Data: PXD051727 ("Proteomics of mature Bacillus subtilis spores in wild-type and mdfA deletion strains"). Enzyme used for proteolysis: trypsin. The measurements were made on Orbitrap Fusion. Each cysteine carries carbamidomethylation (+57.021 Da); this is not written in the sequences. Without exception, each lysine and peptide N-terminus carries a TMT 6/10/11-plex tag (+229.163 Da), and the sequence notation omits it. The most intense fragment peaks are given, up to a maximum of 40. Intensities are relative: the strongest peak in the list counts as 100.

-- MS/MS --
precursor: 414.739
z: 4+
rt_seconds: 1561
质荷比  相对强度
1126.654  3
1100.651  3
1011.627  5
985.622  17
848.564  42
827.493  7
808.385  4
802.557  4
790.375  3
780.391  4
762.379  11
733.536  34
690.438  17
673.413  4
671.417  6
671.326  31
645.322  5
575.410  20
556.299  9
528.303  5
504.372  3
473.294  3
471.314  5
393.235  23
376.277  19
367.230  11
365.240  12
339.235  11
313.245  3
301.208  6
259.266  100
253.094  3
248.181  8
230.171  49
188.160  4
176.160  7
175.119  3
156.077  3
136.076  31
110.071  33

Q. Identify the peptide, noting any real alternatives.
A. YYDHDKK
Conf.: 95%

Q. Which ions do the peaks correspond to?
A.
y1 +K	376.277
y2 +K	733.536
y3 +D	848.564
y4 +H	985.622
y5 +D	1100.651
b1 +Y	393.235
b2 +Y	556.299
b3 +D	671.326
b4 +H	808.385
b4-H2O	790.375
a1	365.240
a2	528.303
a4	780.391
internal-DH	253.094
internal-DK	473.294
imm. H	110.071
imm. Y	136.076
intact tag	230.171

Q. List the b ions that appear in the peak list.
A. b1, b2, b3 and b4.

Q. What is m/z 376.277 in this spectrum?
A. The m/z 376.277 peak is y1, meaning the last residue (K), charge 1+.

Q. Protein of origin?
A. Spore coat protein C (cotC, P07790), residues 45 to 51 (shared; other genes: 1).

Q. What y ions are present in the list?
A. y1, y2, y3, y4 and y5.